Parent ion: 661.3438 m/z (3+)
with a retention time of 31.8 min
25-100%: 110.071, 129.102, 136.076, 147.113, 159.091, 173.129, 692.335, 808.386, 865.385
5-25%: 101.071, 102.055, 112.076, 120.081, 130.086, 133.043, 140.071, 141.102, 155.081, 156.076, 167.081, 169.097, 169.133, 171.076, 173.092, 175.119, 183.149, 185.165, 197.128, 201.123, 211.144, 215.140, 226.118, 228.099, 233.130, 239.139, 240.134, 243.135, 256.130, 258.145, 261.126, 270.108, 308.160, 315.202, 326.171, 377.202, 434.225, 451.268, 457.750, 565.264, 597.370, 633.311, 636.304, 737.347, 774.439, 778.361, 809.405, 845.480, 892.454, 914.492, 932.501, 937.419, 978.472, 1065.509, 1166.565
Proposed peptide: ISVKTSASASLEATAMGTEK
Probability correct: 0.99
Chemical formula: C82H144N22O32S
Theoretical neutral mass: 1981.0038 Da
Precursor error: +2.9 ppm
Explained intensity: 41%
Bond coverage: 12 of 19
Order not shown by the fragments: I1-S2, V3-S8, T18-E19
What each peak is: y_1 (147.113); y_3 (377.202); y_4 (434.225); y_5 (565.264); y_6 (636.304); y_7 (737.347); y_8 (808.386); y_9 (937.419); b_2 (201.123); b_8 (774.439); b_9 (845.480); b_10 (932.501); y_1-H2O (129.102); y_1-NH3 (130.086); y_2-H2O (258.145); b_10-H2O (914.492); b_10-H2O^2 (457.750); a_2 (173.129); internal SVK (315.202); E immonium (102.055)

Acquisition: Fragmentation = HCD. Origin: chemical peptide synthesis.